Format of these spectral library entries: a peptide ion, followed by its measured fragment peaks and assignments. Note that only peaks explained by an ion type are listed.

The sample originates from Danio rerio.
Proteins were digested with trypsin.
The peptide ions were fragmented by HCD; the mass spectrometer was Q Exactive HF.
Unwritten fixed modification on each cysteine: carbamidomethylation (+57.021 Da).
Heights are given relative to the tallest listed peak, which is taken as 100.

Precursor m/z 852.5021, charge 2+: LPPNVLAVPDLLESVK
129.10 : 11 <y1-H2O>
130.09 : 4 <y1-NH3>
147.11 : 12 <y1>
183.15 : 46 <a2>
199.18 : 7 <internal LL-CO>
211.14 : 34 <b2>
212.10 : 15 <internal PN>
213.09 : 3 <internal PD>
227.18 : 4 <internal LL>
309.16 : 6 <internal PPN>
311.17 : 13 <internal PNV>
333.21 : 8 <y3>
408.22 : 19 <internal PPNV>
422.24 : 5 <b4>
424.26 : 4 <internal PNVL>
462.26 : 6 <y4>
493.32 : 9 <a5>
495.30 : 6 <internal PNVLA>
504.29 : 3 <b5-NH3>
521.31 : 27 <b5>
568.30 : 6 <internal PDLLE>
575.34 : 5 <y5>
592.35 : 10 <y11(2+)>
594.36 : 7 <internal PNVLAV>
634.40 : 8 <b6>
655.33 : 3 <internal PDLLES>
688.43 : 11 <y6>
705.43 : 4 <b7>
747.43 : 4 <y14(2+)>
747.93 : 4 <y14(2+) iso1>
795.96 : 100 <y15(2+)>
804.50 : 7 <b8>
900.51 : 54 <y8>
999.58 : 20 <y9>
1016.57 : 6 <b10>
1070.61 : 28 <y10>
1183.69 : 31 <y11>
1282.75 : 7 <y12>
1396.80 : 5 <y13>
1493.86 : 43 <y14>
Confidence: very high

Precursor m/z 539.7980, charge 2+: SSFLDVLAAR
115.09 : 3 <internal AA-CO>
120.08 : 100 <immonium F>
143.08 : 2 <internal AA>
147.08 : 13 <a2>
157.06 : 2 <b2-H2O>
175.07 : 10 <b2>
175.12 : 11 <y1>
185.17 : 2 <internal VL-CO>
207.11 : 4 <internal SF-CO>
213.16 : 2 <internal VL>
215.10 : 2 <internal DV>
233.17 : 18 <internal FL-CO>
235.11 : 4 <internal SF>
246.16 : 6 <y2>
261.16 : 7 <internal FL>
300.17 : 3 <y3-NH3>
304.13 : 36 <b3-H2O>
317.19 : 13 <y3>
322.14 : 13 <b3>
328.19 : 4 <internal LDV>
376.19 : 7 <internal FLD>
399.23 : 2 <internal DVLA>
430.28 : 26 <y4>
452.77 : 1 <y8(2+)>
529.35 : 36 <y5>
532.24 : 2 <b5-H2O>
644.37 : 88 <y6>
757.46 : 56 <y7>
904.53 : 22 <y8>
Confidence: very high

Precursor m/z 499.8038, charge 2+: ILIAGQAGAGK
129.10 : 100 <y1-H2O>
130.09 : 24 <y1-NH3>
147.11 : 52 <y1>
186.12 : 11 <y2-H2O>
199.18 : 88 <a2>
204.14 : 37 <y2>
227.18 : 78 <b2>
275.17 : 14 <y3>
332.19 : 15 <y4>
588.31 : 35 <y7>
659.35 : 73 <y8>
772.43 : 83 <y9>
885.52 : 16 <y10>
Confidence: very high

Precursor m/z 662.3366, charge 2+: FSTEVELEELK
120.08 : 100 <immonium F>
129.10 : 43 <y1-H2O>
130.09 : 14 <y1-NH3>
147.11 : 27 <y1>
207.11 : 23 <a2>
231.10 : 14 <internal TE>
235.11 : 12 <b2>
518.28 : 11 <y4>
631.37 : 12 <y5>
742.40 : 10 <y6-H2O>
760.41 : 34 <y6>
859.47 : 25 <y7>
1089.57 : 13 <y9>
1176.61 : 16 <y10>
Confidence: very high

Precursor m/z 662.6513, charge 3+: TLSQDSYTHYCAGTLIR
110.07 : 20 <immonium H>
133.04 : 5 <immonium C(cam)>
136.08 : 17 <immonium Y>
175.12 : 13 <y1>
183.11 : 4 <internal LS-H2O>
187.14 : 100 <a2>
197.13 : 5 <b2-H2O>
199.18 : 7 <internal LI-CO>
201.12 : 6 <internal LS>
215.14 : 27 <b2>
216.10 : 12 <internal SQ>
227.18 : 4 <internal LI>
271.18 : 21 <y2-NH3>
288.20 : 4 <y2>
384.26 : 5 <y3-NH3>
545.77 : 8 <y9(2+)>
559.36 : 7 <y5>
596.30 : 7 <y10(2+)>
630.40 : 6 <y6>
721.35 : 8 <y12(2+)>
721.85 : 10 <y12(2+) iso1>
770.35 : 5 <y13-NH3(2+)>
778.87 : 17 <y13(2+)>
779.37 : 21 <y13(2+) iso1>
790.43 : 15 <y7>
834.38 : 10 <y14-NH3(2+)>
842.89 : 5 <y14(2+)>
877.40 : 13 <y15-H2O(2+)>
878.38 : 4 <b8-H2O>
886.41 : 46 <y15(2+)>
953.48 : 18 <y8>
1090.55 : 16 <y9>
1191.60 : 10 <y10>
Confidence: very high